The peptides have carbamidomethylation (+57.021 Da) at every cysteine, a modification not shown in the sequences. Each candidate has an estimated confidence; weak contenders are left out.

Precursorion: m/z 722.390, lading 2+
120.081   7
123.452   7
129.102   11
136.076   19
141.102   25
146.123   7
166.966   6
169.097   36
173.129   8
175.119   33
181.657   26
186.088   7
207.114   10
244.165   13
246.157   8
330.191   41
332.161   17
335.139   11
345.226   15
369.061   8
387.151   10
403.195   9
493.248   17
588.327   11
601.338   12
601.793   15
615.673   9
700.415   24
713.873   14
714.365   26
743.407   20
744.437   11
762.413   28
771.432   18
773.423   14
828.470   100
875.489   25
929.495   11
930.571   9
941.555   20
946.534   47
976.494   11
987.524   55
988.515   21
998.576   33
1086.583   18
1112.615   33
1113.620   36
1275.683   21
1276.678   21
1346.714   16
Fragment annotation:
immonium Y	136.08
a2	141.10
b2	169.10
y1	175.12
y2	246.16
b3	332.16
y3	345.23
y5	601.34
y6	700.42
precursor-NH3²⁺	713.87
y8	828.47
y9	941.56
y10	998.58
y11	1112.62
y11 M+1	1113.62
y12	1275.68
y12 M+1	1276.68
y13	1346.71
Assignment: PAYNGLGAVQQVAR - 99%
Mods: none
Share of listed intensity explained: 47%
Cleavages seen: 11 of 13
Protein: Protein translocase subunit SecD (secD, P9WGP1)
Residues: 549-562
Organism: Mycobacterium tuberculosis
Order taken from the database: G7-A8

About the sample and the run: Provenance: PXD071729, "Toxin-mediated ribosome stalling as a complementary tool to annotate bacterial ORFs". The sample under study is from Mycobacterium tuberculosis H37Rv. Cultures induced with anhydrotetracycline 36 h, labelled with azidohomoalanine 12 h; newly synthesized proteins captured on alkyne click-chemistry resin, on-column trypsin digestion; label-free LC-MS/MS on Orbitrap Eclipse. The digesting enzyme was trypsin. Measurements were performed with Orbitrap Eclipse as the instrument.